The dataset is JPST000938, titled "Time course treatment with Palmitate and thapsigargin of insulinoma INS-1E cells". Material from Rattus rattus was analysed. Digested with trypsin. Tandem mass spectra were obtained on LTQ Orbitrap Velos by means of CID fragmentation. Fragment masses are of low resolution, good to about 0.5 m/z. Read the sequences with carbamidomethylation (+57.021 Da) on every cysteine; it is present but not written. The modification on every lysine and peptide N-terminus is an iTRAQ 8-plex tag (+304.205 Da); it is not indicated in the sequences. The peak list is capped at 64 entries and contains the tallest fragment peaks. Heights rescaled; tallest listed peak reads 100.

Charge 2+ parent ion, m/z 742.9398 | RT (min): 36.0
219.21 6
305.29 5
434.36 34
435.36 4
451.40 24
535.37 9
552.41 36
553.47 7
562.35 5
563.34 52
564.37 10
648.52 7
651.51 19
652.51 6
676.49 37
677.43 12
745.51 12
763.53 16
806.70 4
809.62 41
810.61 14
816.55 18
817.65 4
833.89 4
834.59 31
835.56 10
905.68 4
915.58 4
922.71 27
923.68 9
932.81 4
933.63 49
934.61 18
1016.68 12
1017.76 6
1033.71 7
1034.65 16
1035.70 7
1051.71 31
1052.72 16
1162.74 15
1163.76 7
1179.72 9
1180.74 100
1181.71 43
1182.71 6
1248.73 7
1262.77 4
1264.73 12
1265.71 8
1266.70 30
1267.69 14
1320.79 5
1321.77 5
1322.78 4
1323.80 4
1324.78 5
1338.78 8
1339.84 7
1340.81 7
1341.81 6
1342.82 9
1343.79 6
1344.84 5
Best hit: EELSAVTK (confidence 99%)
Modified residues: only the fixed ones
Matched intensity: 63%
Bond coverage: 7 of 7
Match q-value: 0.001
Order not fixed by the main ion series: none
Annotated peaks: 434.36 b1, 435.36 b1 13C, 451.40 y1, 535.37 a2, 552.41 y2, 553.47 y2 13C, 563.34 b2, 564.37 b2 13C, 648.52 a3, 651.51 y3, 652.51 y3 13C, 676.49 b3, 677.43 b3 13C, 745.51 b4-H2O, 763.53 b4, 809.62 y5, 810.61 y5 13C, 816.55 b5-H2O, 817.65 b5-H2O 13C, 834.59 b5, 835.56 b5 13C, 915.58 b6-H2O, 922.71 y6, 923.68 y6 13C, 933.63 b6, 934.61 b6 13C, 1016.68 b7-H2O, 1017.76 b7-H2O 13C, 1033.71 y7-H2O, 1034.65 b7, 1035.70 b7 13C, 1051.71 y7, 1052.72 y7 13C